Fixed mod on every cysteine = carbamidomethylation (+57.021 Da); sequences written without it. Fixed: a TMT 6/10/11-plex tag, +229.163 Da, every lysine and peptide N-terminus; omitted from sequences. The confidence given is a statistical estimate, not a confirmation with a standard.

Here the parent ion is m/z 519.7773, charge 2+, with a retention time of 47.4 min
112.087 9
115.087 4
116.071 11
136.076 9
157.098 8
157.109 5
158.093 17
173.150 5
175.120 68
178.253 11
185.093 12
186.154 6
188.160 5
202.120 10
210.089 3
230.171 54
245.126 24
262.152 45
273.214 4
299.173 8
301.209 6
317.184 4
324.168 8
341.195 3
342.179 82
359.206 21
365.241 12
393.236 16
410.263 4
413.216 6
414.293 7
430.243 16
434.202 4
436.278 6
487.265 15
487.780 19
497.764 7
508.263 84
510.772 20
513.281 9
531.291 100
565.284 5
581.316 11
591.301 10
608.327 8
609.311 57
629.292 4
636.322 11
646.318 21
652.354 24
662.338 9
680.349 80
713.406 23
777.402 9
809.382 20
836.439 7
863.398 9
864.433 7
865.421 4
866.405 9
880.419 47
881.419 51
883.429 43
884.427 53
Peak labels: 112.087 imm. R-NH3; 136.076 imm. Y; 157.098 PS-CO internal; 157.109 y1-H2O; 158.093 y1-NH3; 175.120 y1; 185.093 PS internal; 230.171 whole tag; 245.126 y2-NH3; 262.152 y2; 341.195 y3-H2O; 342.179 y3-NH3; 359.206 y3; 365.241 a1; 393.236 b1; 413.216 y4-NH3; 430.243 y4; 508.263 b2; 510.772 precursor-H2O(2+); 513.281 y5-H2O; 531.291 y5; 581.316 a3; 591.301 b3-H2O; 609.311 b3; 629.292 y6-NH3; 646.318 y6; 652.354 a4; 662.338 b4-H2O; 680.349 b4; 777.402 b5; 836.439 a6; 864.433 b6
Top hit: YDTAPSR [99%]
PTMs: only the fixed ones
Molecular formula: C42[13C]4H72N11[15N]O15
Mass error: +5.4 ppm
Intensity explained: 67%
Protein match: Stage 0 sporulation protein A homolog (Dhaf_3021, B8FZY3)
Species: Desulfitobacterium hafniense
Measured neutral mass: 1037.540 Da

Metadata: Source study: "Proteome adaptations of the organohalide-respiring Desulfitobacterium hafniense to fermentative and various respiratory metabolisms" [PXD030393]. Source species: Desulfitobacterium hafniense DCB-2. The peptides result from digestion with trypsin. Instrument and fragmentation method: Orbitrap Fusion Lumos, HCD.